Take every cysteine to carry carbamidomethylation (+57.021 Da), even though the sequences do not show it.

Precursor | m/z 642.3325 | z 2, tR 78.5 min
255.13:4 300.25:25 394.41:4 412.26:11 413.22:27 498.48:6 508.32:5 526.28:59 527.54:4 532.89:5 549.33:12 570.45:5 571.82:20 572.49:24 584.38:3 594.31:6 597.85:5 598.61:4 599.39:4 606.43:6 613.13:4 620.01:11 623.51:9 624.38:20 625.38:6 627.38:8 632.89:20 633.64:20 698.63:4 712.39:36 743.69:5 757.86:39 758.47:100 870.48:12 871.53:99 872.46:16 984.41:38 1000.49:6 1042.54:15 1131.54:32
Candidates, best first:
  DALLLWCQMK(+6): firm
Modified residues: a heavy SILAC label on K10
Elemental formula: C51[13C]6H92N14O15S2
Theoretical neutral mass: 1282.6509 Da
Explained intensity: 67%
Backbone bonds with an ion: 8 of 9
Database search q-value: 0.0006
Measured neutral mass: 1282.650 Da
Residues the ladder does not order: D1-A2
Interpreted peaks: 758.47 [y5], 871.53 [y6], 526.28 [b5], 984.41 [y7], 712.39 [b6], 1131.54 [b9], 413.22 [b4], 300.25 [b3], 572.49 [y4], 633.64 [precursor-18(2+)], 549.33 [y8(2+)], 412.26 [y3], 1000.49 [b8], 508.32 [b5-18], 394.41 [y3-18]

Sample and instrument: Sample species: Mus musculus. Sample details: strain: TtT/GF; material: cultured cells; silac mix: vehicle (light) and SB431542 TGFβ receptor I inhibitor (heavy); fraction: fraction 22. Protein digestion was performed with trypsin. The mass spectrometer was LTQ Orbitrap. Fragment tolerance: 0.5 m/z.